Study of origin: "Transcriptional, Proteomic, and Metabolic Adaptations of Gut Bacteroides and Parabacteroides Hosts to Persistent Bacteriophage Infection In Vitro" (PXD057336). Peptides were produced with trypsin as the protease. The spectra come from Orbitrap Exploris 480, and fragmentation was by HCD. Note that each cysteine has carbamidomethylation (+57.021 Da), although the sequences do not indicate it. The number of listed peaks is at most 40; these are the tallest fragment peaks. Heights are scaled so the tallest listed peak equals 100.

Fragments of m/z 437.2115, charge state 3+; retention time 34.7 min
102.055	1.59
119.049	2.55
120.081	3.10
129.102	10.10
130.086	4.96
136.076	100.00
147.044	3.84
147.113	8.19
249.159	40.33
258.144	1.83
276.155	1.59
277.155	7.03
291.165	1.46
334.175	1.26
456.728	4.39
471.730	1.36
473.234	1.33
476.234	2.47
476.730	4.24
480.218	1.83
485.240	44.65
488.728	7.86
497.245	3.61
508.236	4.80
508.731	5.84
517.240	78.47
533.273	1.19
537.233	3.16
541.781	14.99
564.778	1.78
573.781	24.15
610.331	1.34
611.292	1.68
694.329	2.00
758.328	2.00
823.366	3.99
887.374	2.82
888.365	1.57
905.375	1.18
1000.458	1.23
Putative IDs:
- YLGPARDNM[+15.9949]EK (confidence 99%)
Mods: oxidation on M9
Molecular formula: C55H88N16O19S
Calculated monoisotopic mass: 1308.6132 Da
Intensity explained: 90%
Backbone bonds with an ion: 6 of 10
Observed mass: 1308.613 Da
Stretches of unproven order: P4-D7, N8-M9
Peak identities:
102.055	1.59 "imm E"
119.049	2.55 "?"
120.081	3.10 "?"
129.102	10.10 "y1-H2O"
130.086	4.96 "y1-NH3"
136.076	100.00 "imm Y"
147.044	3.84 "?"
147.113	8.19 "y1"
249.159	40.33 "a2"
258.144	1.83 "y2-H2O"
276.155	1.59 "y2"
277.155	7.03 "b2"
291.165	1.46 "?"
334.175	1.26 "b3"
456.728	4.39 "y8-CH4SO++"
471.730	1.36 "?"
473.234	1.33 "y4-CH4SO"
476.234	2.47 "?"
476.730	4.24 "?"
480.218	1.83 "y8-NH3++"
485.240	44.65 "y9-CH4SO++"
488.728	7.86 "y8++"
497.245	3.61 "?"
508.236	4.80 "y9-H2O++"
508.731	5.84 "b9-H2O++"
517.240	78.47 "y9++"
533.273	1.19 "?"
537.233	3.16 "y4"
541.781	14.99 "y10-CH4SO++"
564.778	1.78 "y10-H2O++"
573.781	24.15 "y10++"
610.331	1.34 "?"
611.292	1.68 "?"
694.329	2.00 "?"
758.328	2.00 "?"
823.366	3.99 "?"
887.374	2.82 "?"
888.365	1.57 "?"
905.375	1.18 "?"
1000.458	1.23 "?"